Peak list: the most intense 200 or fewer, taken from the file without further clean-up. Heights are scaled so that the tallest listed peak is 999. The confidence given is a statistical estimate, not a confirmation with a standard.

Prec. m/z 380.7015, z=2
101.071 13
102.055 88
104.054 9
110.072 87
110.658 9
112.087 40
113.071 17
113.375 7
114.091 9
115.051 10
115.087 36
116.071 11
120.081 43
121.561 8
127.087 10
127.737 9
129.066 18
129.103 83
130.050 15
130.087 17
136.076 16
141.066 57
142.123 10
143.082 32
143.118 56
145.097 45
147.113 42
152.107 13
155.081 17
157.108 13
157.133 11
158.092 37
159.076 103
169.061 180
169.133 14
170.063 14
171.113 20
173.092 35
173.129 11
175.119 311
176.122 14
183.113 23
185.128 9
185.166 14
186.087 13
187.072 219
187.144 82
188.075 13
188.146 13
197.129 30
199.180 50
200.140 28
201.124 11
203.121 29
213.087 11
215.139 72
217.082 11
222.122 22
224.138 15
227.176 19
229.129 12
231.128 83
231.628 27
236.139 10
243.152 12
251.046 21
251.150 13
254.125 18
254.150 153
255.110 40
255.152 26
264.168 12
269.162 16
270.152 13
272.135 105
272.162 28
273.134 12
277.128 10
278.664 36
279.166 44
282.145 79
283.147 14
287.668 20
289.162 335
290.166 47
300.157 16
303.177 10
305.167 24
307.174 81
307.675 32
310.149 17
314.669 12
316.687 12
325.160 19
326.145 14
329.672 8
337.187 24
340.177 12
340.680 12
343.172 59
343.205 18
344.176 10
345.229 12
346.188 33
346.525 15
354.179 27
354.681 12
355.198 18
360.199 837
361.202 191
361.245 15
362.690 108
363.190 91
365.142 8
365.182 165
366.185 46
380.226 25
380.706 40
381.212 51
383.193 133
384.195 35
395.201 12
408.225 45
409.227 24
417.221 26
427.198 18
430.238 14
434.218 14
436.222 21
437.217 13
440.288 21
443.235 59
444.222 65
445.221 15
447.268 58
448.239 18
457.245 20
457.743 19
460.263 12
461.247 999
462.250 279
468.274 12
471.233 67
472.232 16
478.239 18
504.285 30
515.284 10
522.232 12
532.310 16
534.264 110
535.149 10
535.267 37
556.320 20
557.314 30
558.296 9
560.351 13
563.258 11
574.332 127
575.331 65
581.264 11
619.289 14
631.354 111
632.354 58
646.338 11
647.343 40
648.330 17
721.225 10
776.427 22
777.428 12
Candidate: EGLTANR, probability 0.99
PTMs: none | Formula: C30H53N11O12 | Monoisotopic mass: 759.3875 Da | Error: +1.2 ppm | Share of listed intensity explained: 65% | From protein: Homoserine dehydrogenase (C7S16_0963, A0AAW9D1U5) | Order not shown by the fragments: none
Marked peaks:
* 175.119 = y(1)
* 289.162 = y(2)
* 360.199 = y(3)
* 461.247 = y(4)
* 231.128 = y(4)(2+)
* 574.332 = y(5)
* 287.668 = y(5)(2+)
* 631.354 = y(6)
* 187.072 = b(2)
* 300.157 = b(3)
* 157.108 = y(1)-H2O
* 158.092 = y(1)-NH3
* 272.135 = y(2)-NH3
* 343.172 = y(3)-NH3
* 443.235 = y(4)-H2O
* 444.222 = y(4)-NH3
* 222.122 = y(4)-H2O(2+)
* 556.320 = y(5)-H2O
* 278.664 = y(5)-H2O(2+)
* 307.174 = y(6)-H2O(2+)
* 169.061 = b(2)-H2O
* 282.145 = b(3)-H2O
* 383.193 = b(4)-H2O
* 102.055 = a(1)
* 159.076 = a(2)
* 272.162 = a(3)
* 143.118 = internal-GL-CO
* 145.097 = internal-TA-CO
* 155.081 = internal-TA-H2O
* 171.113 = internal-GL
* 173.092 = internal-TA
* 186.087 = internal-AN
* 187.144 = internal-LT-CO
* 197.129 = internal-LT-H2O
* 215.139 = internal-LT
* 112.087 = immonium R-NH3
* 170.063 = b(2)-H2O iso1
* 176.122 = y(1) iso1
* 188.075 = b(2) iso1
* 188.146 = internal-LT-CO iso1
* 231.628 = y(4)(2+) iso1
* 283.147 = b(3)-H2O iso1
* 290.166 = y(2) iso1
* 307.675 = y(6)-H2O(2+) iso1
* 344.176 = y(3)-NH3 iso1
* 361.202 = y(3) iso1
* 384.195 = b(4)-H2O iso1
* 445.221 = y(4)-NH3 iso1
* 462.250 = y(4) iso1
* 575.331 = y(5) iso1
* 632.354 = y(6) iso1

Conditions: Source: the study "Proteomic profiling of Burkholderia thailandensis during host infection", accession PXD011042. Organisms in this study: Homo sapiens and Burkholderia thailandensis. Experimental condition: extract: total lysate (input); fraction: gel band 9. Proteins were cut into peptides with trypsin. Instrument: Q Exactive.